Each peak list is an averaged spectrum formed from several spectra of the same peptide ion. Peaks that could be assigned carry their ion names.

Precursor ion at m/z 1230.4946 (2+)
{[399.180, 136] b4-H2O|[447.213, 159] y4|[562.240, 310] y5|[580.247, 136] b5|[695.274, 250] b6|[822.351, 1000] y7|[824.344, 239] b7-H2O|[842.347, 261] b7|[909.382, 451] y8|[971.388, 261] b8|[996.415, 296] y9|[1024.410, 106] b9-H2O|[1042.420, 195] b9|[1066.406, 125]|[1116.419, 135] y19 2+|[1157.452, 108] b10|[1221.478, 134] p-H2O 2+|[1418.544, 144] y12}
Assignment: DLTSYDFEADC[+57.0215]FSSPYDDANK (confidence 0.99)
Modified residues: carbamidomethylation on C11; Formula: C106H146N24O42S; Calculated mass: 2458.9747 Da; Bond coverage: 12 of 20; Order not shown by the fragments: D1-L2, T3-Y5, C11-F12, P15-Y16, D18-K21

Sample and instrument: The sample comes from Zea mays. Fragmentation method: CID.